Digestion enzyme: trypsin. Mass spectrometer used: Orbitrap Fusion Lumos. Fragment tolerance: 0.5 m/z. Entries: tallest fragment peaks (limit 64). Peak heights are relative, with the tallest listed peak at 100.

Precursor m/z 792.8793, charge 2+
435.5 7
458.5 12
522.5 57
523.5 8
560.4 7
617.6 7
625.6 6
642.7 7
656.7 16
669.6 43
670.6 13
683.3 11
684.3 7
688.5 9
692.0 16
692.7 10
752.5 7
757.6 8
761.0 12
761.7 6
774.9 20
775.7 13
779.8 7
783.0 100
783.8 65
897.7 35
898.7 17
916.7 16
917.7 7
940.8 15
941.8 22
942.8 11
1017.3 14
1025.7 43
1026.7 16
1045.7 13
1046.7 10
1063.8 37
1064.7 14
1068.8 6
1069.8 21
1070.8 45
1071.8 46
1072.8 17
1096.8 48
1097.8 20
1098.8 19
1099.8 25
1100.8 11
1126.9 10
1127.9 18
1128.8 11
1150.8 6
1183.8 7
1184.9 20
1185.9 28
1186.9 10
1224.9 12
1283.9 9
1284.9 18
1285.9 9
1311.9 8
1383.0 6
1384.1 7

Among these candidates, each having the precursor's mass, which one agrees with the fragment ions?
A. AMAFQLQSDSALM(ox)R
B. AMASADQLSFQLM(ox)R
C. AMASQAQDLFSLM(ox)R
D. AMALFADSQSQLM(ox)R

Answer: C

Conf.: secure, 99%
Peaks accounted for:
435.5,y3
522.5,y4
669.6,y5
897.7,y7
1025.7,y8
1096.8,y9
1224.9,y10
1311.9,y11
656.7,y11^2+
692.0,y12^2+
757.6,y13^2+
560.4,b6
688.5,b7
916.7,b9
1063.8,b10
1150.8,b11
1045.7,b10-H2O
523.5,y4 M+1
898.7,y7 M+1
917.7,b9 M+1
1026.7,y8 M+1
1064.7,b10 M+1
1097.8,y9 M+1